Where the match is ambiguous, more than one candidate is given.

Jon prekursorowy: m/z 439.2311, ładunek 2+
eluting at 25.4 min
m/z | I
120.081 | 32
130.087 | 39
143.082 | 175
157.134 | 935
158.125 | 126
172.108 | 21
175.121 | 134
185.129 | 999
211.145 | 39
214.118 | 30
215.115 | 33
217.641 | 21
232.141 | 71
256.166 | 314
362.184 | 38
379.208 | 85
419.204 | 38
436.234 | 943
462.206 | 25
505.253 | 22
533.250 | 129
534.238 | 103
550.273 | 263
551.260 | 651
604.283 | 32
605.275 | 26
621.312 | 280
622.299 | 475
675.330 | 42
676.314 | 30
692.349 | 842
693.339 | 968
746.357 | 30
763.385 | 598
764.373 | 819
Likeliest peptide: IAAAN(+0.98)GFGR, 99%
Molecular formula: C38H60N12O12; Precursor mass error: +2.6 ppm; Explained intensity: 73%; Bonds covered: 8 of 8; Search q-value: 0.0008; Measured neutral mass: 876.448 Da; Residues the ladder does not order: none
Assigned peaks: F immonium 120.081; int(AA) 143.082; a2 157.134; y1 175.121; b2 185.129; int(AAA) 214.118; y2-NH3 215.115; y2 232.141; b3 256.166; y3-NH3 362.184; y3 379.208; y4-NH3 419.204; y4 436.234; y5-NH3 534.238; y5 551.260; y6-NH3 605.275; y6 622.299; y7-NH3 676.314; y7 693.339; y8 764.373

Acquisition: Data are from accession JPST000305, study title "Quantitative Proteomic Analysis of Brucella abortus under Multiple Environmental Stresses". Sample species: Brucella abortus. Recorded for this sample: strain: 104-M; material: cells. Proteins were digested with trypsin. Data acquired on Q Exactive.